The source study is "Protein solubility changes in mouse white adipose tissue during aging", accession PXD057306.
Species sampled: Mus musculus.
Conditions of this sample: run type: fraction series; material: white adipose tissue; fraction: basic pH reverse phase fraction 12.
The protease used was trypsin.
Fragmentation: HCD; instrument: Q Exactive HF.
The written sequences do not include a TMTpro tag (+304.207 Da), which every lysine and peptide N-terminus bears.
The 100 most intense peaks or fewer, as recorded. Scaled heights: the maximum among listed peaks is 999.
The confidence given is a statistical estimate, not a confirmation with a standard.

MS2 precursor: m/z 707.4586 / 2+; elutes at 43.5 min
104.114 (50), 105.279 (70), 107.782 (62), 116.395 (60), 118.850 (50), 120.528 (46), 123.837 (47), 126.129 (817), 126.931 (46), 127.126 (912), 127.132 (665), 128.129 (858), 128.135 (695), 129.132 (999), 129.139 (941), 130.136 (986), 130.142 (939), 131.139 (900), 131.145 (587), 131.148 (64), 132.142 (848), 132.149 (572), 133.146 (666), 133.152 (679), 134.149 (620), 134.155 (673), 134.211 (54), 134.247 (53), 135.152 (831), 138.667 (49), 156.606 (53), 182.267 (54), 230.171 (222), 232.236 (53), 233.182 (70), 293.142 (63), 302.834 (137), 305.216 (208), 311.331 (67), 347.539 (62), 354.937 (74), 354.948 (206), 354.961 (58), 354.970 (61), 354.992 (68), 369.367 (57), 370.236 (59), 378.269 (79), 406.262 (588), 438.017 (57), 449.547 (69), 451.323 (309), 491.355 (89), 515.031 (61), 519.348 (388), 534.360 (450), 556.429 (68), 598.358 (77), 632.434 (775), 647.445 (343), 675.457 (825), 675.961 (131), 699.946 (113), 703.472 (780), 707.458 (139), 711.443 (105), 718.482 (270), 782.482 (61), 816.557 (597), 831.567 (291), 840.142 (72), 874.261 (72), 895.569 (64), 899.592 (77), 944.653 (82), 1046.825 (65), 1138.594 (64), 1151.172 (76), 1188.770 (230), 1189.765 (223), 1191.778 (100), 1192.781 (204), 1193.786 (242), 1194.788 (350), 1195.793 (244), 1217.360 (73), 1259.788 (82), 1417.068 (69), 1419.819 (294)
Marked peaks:
y1 +K: 451.323
y2 +M[Oxidation]: 598.358
y3 +L: 711.443
y4 +A: 782.482
y5 +L: 895.569
b1 +T: 406.262
b2 +I: 519.348
b3 +L: 632.434
b4 +A: 703.472
b5 +L: 816.557
y2-CH4SO: 534.360
y3-CH4SO: 647.445
y4-CH4SO: 718.482
y5-CH4SO: 831.567
y6-CH4SO: 944.653
b6-CH4SO: 899.592
a1: 378.269
a2: 491.355
prec-CH4SO 2+: 675.457
prec 2+: 707.458
cleaved tag: 305.216
tag reporter: 126.129
tag reporter: 127.126
tag reporter: 127.132
tag reporter: 128.129
tag reporter: 128.135
tag reporter: 129.132
tag reporter: 129.139
tag reporter: 130.136
tag reporter: 130.142
tag reporter: 131.139
tag reporter: 131.145
tag reporter: 131.148
tag reporter: 132.142
tag reporter: 132.149
tag reporter: 133.146
tag reporter: 133.152
tag reporter: 134.149
tag reporter: 134.155
tag reporter: 135.152
prec-CH4SO 2+ iso1: 675.961
Peptide: TILALM[Oxidation]K 0.99
Modifications: oxidation on M6
Calculated mass: 1412.8922 Da
Bond coverage: 6 of 6
Precursor neutral mass: 1412.903 Da
Residues whose order the peaks leave open: none